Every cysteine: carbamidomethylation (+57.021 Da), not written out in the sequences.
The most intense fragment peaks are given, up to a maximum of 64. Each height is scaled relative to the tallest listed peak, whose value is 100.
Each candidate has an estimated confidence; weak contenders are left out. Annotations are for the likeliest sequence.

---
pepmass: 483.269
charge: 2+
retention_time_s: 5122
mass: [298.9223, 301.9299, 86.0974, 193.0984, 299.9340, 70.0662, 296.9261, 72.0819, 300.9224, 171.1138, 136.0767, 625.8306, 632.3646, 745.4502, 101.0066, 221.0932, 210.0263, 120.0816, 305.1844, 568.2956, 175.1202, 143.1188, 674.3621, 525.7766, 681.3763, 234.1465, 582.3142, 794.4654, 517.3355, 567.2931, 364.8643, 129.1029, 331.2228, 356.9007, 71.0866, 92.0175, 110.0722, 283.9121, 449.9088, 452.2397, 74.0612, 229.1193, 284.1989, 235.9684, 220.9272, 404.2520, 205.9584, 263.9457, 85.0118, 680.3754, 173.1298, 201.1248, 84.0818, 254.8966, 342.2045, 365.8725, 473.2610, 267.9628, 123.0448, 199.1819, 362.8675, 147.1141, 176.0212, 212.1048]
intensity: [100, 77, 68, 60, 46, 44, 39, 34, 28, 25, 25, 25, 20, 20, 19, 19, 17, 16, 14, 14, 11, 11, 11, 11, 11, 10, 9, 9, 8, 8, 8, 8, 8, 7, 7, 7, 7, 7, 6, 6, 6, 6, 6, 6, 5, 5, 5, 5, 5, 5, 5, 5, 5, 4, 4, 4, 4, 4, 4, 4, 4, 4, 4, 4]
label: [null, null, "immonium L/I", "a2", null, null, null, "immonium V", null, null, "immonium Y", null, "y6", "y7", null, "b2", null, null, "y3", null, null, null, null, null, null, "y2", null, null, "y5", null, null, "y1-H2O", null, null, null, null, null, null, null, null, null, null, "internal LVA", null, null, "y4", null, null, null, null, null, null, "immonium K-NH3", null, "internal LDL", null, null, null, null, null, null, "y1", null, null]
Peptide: GYLDLVASK, secure
Modifications: none | Chemical formula: C44H72N10O14 | Explained intensity: 31% | Bond coverage: 7 of 8 | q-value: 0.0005 | Neutral mass: 964.523 Da

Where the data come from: The protease here was trypsin. Note that the instrument was Q Exactive.